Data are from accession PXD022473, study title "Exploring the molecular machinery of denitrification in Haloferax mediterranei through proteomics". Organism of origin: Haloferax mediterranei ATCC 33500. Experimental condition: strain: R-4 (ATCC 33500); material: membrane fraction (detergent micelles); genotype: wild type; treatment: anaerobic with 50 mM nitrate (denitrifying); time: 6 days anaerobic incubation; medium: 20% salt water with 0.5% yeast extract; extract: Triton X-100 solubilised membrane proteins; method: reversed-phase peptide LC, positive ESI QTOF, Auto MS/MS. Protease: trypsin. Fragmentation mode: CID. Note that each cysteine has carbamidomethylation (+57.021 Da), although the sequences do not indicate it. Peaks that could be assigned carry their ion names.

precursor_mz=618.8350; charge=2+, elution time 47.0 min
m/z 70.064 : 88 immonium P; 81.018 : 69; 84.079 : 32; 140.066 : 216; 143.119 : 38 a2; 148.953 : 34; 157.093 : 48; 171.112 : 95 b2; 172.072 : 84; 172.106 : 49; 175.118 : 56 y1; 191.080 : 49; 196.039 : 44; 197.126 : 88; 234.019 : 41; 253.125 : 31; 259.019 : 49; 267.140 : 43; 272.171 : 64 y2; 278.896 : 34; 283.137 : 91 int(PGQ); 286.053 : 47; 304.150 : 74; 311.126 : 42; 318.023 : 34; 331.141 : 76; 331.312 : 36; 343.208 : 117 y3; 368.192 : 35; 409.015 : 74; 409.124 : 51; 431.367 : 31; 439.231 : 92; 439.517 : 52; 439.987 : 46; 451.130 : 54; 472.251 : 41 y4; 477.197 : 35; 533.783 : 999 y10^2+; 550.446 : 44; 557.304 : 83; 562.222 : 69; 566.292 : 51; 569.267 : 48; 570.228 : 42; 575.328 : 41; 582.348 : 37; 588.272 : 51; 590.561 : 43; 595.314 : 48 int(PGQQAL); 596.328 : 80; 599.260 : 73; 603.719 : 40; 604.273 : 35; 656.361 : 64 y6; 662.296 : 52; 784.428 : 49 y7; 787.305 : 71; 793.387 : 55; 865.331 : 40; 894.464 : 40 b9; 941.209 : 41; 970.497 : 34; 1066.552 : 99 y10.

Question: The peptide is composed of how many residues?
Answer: Length: 12 residues.

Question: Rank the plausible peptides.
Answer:
#1 GLPGQQALEAPR, probability 90%